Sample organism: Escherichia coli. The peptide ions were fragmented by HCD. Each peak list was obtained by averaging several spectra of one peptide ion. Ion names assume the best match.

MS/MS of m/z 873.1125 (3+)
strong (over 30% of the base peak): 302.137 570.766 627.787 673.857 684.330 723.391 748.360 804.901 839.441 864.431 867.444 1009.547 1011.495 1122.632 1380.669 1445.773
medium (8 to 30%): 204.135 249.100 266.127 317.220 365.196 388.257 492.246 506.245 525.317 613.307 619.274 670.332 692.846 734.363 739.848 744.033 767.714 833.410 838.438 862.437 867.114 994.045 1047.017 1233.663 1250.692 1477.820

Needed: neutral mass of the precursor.
M = (m/z − 1.00728) × 3 = 2616.316 Da.

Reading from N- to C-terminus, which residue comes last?
Lysine, symbol K.

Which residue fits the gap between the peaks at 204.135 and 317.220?
A difference of 113.085 is observed; it matches leucine or isoleucine (L/I), residue mass 113.084.

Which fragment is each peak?
204.135 -> y2 +GK; 317.220 -> y3 +L; 388.257 -> y4 +A; 525.317 -> y5 +H; 839.441 -> y8 +NEA; 1009.547 -> y10 +GI; 1122.632 -> y11 +L; 1250.692 -> y12 +Q; 1477.820 -> y14 +NL; 613.307 -> b5; 506.245 -> b8^2 +FNH; 570.766 -> b9^2 +E; 627.787 -> b10^2 +N; 684.330 -> b11^2 +L; 748.360 -> b12^2 +Q; 804.901 -> b13^2 +L; 833.410 -> b14^2 +G; 1047.017 -> b18^2; 1233.663 -> y12-NH3; 619.274 -> b10-NH3^2; 739.848 -> b12-NH3^2; 867.114 -> parent-H2O^3; 867.444 -> parent-NH3^3

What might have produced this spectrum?
VRNNEFNHENLQLGINEAHALGK
Confidence in the match: 99%

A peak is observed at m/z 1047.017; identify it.
The m/z 1047.017 peak is b18^2, meaning the first 18 residues (VRNNEFNHENLQLGINEA), charge 2+.

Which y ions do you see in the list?
y2, y3, y4, y5, y8, y10, y11, y12 and y14.

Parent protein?
tRNA hydroxylation protein P (trhP, P76403), residues 38 to 60.